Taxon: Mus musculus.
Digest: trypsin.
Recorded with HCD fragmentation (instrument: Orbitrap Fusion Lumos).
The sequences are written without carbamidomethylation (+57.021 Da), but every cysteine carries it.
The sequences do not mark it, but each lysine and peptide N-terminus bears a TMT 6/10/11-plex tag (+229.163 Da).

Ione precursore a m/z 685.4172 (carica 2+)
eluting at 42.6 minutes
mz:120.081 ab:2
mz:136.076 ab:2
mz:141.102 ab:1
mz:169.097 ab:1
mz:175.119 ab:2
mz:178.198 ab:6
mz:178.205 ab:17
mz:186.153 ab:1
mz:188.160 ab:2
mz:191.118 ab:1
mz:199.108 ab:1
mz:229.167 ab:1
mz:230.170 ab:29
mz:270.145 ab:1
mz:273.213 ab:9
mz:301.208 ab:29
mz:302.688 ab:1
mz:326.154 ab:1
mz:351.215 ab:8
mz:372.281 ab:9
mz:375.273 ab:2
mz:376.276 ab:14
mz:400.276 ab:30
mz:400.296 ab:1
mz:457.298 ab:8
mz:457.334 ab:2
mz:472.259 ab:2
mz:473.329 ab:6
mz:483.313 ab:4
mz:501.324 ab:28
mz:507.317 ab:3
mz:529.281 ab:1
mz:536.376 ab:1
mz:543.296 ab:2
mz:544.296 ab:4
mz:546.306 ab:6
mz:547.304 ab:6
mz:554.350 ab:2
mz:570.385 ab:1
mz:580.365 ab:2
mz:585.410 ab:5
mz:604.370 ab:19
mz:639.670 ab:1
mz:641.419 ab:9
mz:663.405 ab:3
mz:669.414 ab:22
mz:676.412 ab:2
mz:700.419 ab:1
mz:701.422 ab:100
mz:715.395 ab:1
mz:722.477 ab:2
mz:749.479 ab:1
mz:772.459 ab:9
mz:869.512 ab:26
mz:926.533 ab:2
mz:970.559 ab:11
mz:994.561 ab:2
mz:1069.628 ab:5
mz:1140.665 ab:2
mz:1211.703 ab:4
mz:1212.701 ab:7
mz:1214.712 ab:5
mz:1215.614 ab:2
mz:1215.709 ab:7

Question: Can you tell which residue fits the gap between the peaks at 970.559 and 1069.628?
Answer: The two peaks differ by 99.069; this matches valine (V), residue mass 99.068.

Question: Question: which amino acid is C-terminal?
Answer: Lysine, symbol K.

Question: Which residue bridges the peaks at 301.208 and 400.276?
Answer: Gap of 99.068 observed, consistent with residue mass 99.068 for valine (V).

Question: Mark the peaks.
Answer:
376.28,y1
507.32,y2
604.37,y3
701.42,y4
351.22,y4++
772.46,y5
869.51,y6
970.56,y7
1069.63,y8
301.21,b1
400.28,b2
501.32,b3
669.41,b5
994.56,b8
483.31,b3-H2O
580.37,b4-H2O
273.21,a1
372.28,a2
473.33,a3
641.42,a5
676.41,parent-H2O++
141.10,int(PA-CO)
169.10,int(PA)
199.11,int(TP)
270.15,int(TPA)
326.15,int(PPM)
230.17,intact tag

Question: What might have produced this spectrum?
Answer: AVTPAPPMK
Probability correct: 0.99

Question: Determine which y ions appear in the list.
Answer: y1, y2, y3, y4, y5, y6, y7 and y8.